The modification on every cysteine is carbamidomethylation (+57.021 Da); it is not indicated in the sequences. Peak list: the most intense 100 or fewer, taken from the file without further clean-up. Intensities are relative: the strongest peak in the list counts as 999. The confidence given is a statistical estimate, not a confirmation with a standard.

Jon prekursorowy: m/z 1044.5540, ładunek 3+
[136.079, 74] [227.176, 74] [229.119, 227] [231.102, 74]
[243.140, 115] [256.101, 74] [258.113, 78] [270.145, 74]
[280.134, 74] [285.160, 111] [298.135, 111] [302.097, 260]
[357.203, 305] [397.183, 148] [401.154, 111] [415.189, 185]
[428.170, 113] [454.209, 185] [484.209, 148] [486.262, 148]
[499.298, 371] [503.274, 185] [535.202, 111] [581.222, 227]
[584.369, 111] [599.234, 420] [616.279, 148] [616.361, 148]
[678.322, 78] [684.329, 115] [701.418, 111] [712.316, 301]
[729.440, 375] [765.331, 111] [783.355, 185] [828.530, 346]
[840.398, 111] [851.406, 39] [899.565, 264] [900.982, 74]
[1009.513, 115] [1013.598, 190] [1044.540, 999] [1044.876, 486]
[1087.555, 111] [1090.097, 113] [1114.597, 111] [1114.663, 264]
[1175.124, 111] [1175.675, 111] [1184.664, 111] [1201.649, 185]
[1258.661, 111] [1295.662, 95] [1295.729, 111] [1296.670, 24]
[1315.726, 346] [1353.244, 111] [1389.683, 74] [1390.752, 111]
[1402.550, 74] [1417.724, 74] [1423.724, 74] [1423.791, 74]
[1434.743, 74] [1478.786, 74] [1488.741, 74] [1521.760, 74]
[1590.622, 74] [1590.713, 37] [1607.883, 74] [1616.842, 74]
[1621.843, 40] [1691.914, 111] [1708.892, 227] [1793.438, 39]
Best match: (pyro)-QSVEGDIAGLKTLKTEYNSTNAVLLQEVK [0.99]
Modified residues: cyclisation to pyroglutamate on the N-terminus; Molecular formula: C137H227N35O48; Calculated monoisotopic mass: 3130.6398 Da; Precursor error: +0.1 ppm; Bonds covered: 18 of 28; Residues the ladder does not order: Q1-V3, G9-L10, K11-L13, T15-E16, N18-S19, Q26-K29
What each peak is: 599.234 -> b6, 729.440 -> y6, 828.530 -> y7, 1315.726 -> y12, 712.316 -> b7, 899.565 -> y8, 1114.663 -> y10, 302.097 -> int(EGD), 229.119 -> int(VE), 581.222 -> b6-H2O, 1708.892 -> y15, 1013.598 -> y9, 503.274 -> y4, 783.355 -> b8, 1201.649 -> y22-H2O++, 484.209 -> b5, 486.262 -> y4-NH3, 616.361 -> y5, 243.140 -> y4-H2O++, 1009.513 -> b19++, 1090.097 -> y19++, 298.135 -> b3, 765.331 -> b8-H2O, 1184.664 -> y11-NH3, 1258.661 -> b24++, 1353.244 -> y25++, 1295.662 -> b13, 1423.791 -> b14, 136.079 -> Imm-Y, 227.176 -> int(LL), 270.145 -> a3, 280.134 -> b3-H2O, 1434.743 -> b27-H2O++, 1478.786 -> y13, 1296.670 -> b13 isotope

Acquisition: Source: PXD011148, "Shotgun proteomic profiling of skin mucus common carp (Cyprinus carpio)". Sample: Cyprinus carpio. The sample: material: skin mucus; treatment: non-exposed control; group: non-exposed control. Proteins were subjected to digestion with trypsin. Measurements were performed with TripleTOF 5600 as the instrument.